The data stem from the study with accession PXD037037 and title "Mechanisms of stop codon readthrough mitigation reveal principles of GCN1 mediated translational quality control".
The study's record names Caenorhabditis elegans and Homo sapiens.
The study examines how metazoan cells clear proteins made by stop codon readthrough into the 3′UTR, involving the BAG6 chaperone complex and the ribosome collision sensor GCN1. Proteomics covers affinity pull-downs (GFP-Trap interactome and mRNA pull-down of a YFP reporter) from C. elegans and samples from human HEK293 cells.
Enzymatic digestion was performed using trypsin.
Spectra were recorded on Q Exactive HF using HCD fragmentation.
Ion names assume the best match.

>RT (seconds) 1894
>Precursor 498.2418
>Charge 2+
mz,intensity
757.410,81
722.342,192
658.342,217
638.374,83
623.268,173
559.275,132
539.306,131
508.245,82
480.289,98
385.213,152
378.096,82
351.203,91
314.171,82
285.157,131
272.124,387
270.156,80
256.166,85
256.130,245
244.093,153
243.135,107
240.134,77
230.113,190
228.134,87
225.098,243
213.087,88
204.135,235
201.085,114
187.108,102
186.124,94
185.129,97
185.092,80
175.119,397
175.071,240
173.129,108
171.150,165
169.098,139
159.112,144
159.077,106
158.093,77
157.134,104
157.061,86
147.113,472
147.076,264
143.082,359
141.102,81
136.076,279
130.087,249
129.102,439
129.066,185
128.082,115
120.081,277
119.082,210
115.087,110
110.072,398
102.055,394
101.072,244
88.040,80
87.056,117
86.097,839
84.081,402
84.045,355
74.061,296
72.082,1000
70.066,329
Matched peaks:
147.113 y1 +K
508.245 y4 +DM[Oxidation]V
623.268 y5 +D
722.342 y6 +V
175.071 b2 +SS
129.102 y1-H2O
130.087 y1-NH3
559.275 y5-CH4SO
658.342 y6-CH4SO
757.410 y7-CH4SO
157.061 b2-H2O
256.130 b3-H2O
147.076 a2
314.171 internal-VVD
378.096 internal-DDM[Oxidation]
72.082 imm(V)
84.081 imm(K-NH3)
88.040 imm(D)
Best hit: SSVVDDM[Oxidation]VK - 99%
Mods: oxidation on M7
Molecular formula: C40H70N10O17S
Calculated monoisotopic mass: 994.4641 Da
Error: +5.0 ppm
Bonds covered: 5 of 8
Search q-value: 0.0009
Source protein: Inositol-3-phosphate synthase (inos-1, G5ED01)
Taxon: Caenorhabditis elegans
Observed mass: 994.469 Da
Order not shown by the fragments: D6-V8